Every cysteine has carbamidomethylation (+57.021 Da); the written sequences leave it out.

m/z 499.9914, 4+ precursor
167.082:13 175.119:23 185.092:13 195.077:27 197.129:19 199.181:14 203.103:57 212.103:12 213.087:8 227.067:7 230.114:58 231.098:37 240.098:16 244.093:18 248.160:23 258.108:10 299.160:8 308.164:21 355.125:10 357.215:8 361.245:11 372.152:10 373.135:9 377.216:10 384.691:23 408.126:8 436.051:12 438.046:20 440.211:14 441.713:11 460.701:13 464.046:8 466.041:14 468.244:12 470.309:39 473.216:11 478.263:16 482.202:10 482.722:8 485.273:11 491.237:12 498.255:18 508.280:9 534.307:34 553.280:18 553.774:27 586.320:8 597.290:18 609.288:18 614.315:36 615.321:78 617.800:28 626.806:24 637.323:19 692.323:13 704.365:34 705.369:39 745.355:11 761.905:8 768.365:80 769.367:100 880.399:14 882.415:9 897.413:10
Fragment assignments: 175.119 y1; 299.160 y5-H2O++; 308.164 y5++; 355.125 DQE-H2O internal; 357.215 b3; 373.135 DQE internal; 377.216 y3; 384.691 y6++; 441.713 y7++; 468.244 b4-NH3; 478.263 y4; 485.273 b4; 498.255 y8++; 553.280 y9-H2O++; 553.774 y9-NH3++; 586.320 a5; 597.290 b5-NH3; 614.315 b5; 615.321 y5; 617.800 y10-H2O++; 626.806 y10++; 692.323 y11++; 745.355 b6; 882.415 y7
Candidates, best first:
  KLDQEMEQLNH[+15.9949]HTTTR (90%)
Molecular formula: C81H133N27O30S
Calculated monoisotopic mass: 1995.9432 Da
Explained intensity: 34%
Bond coverage: 11 of 15
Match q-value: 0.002
Taxon: Homo sapiens
Residues whose order the peaks leave open: K1-D3, E7-Q8

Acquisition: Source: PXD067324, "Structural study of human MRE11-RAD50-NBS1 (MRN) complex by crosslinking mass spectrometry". Sample origin: Homo sapiens. The sample: material: purified recombinant MRN complex with ATM and DNA; strain: Expi293F (expression host); treatment: BS3 crosslinking with 80 bp dsDNA, ATP and ATM; extract: in-gel trypsin digest. Peptides were generated by digestion with trypsin. Acquired on Orbitrap Exploris 480. Fragment peaks have been charge-reduced to 1+ wherever their charge could be determined.